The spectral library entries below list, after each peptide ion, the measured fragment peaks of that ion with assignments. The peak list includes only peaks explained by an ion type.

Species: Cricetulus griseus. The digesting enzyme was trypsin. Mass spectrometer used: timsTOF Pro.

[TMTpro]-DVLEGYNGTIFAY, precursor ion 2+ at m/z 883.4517
120.081 (0.622) = immonium F; 136.076 (1.000) = immonium Y; 172.073 (0.100) = internal NG;
519.307 (0.082) = b2+; 632.392 (0.260) = b3+; 761.436 (0.537) = b4+;
800.449 (0.051) = b5-H2O+; 818.459 (0.309) = b5+; 981.522 (0.348) = b6+;
1095.564 (0.055) = b7+; 1152.590 (0.324) = b8+; 1225.634 (0.124) = a9+;
1229.584 (0.061) = y11-H2O+; 1235.620 (0.554) = b9-H2O+; 1253.618 (0.124) = b9+;
1348.699 (0.119) = b10-H2O+; 1366.736 (0.031) = b10+
Confidence: very strong

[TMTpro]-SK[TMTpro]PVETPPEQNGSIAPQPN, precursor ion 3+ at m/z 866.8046
195.114 (0.024) = internal PP; 213.089 (0.032) = y2-NH3+; 226.118 (0.056) = internal PQ;
230.115 (0.195) = y2+; 340.164 (0.020) = y3-H2O+; 438.203 (0.033) = y4-NH3+;
455.224 (0.152) = y4+; 526.263 (0.069) = y5+; 787.456 (0.079) = b9++;
824.555 (0.071) = b2+; 1020.678 (0.032) = b4+; 1037.079 (0.057) = b14++;
1149.708 (0.033) = b5+; 1250.774 (0.257) = b6+; 1701.964 (0.117) = b10+;
1815.995 (0.043) = b11+; 1873.030 (0.193) = b12+; 1942.045 (0.151) = b13-H2O+;
1960.069 (0.451) = b13+; 2045.144 (0.062) = a14+; 2055.131 (0.252) = b14-H2O+;
2073.150 (0.313) = b14+; 2126.149 (0.123) = b15-H2O+; 2144.186 (1.000) = b15+;
2352.269 (0.030) = b17-NH3+; 2369.291 (0.164) = b17+
Confidence: very strong

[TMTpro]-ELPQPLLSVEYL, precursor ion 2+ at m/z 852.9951
136.077 (0.289) = immonium Y; 183.149 (0.213) = internal LP-CO; 211.146 (0.103) = internal LP;
226.118 (0.059) = internal PQ; 547.340 (0.354) = b2+; 644.398 (0.059) = b3+;
744.456 (0.104) = a4+; 772.451 (1.000) = b4+; 869.506 (0.171) = b5+;
933.531 (0.021) = y8+; 954.599 (0.071) = a6+; 982.590 (0.261) = b6+;
1095.674 (0.023) = b7+; 1164.695 (0.019) = b8-H2O+
Confidence: very strong